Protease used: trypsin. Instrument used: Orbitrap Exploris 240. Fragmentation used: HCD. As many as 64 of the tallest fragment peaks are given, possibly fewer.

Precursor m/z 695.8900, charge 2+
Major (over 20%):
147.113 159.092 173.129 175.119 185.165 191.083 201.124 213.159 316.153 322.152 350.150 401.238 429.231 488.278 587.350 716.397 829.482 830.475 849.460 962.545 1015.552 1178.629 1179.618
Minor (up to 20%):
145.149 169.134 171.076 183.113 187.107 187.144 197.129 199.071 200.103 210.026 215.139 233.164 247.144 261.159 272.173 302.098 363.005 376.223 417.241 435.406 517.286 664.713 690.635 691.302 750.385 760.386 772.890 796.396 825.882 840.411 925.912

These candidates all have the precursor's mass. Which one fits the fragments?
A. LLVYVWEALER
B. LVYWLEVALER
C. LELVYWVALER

Candidate B: LVYWLEVALER. Matched b and y ions per candidate: 3 for A, 10 for B and 4 for C.

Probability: 99%
Annotated peaks: 159.092 (imm W), 175.119 (y1), 185.165 (a2), 213.159 (b2), 322.152 (int YW-CO), 350.150 (int YW), 376.223 (b3), 417.241 (y3), 488.278 (y4), 587.350 (y5), 716.397 (y6), 829.482 (y7), 1015.552 (y8), 1178.629 (y9)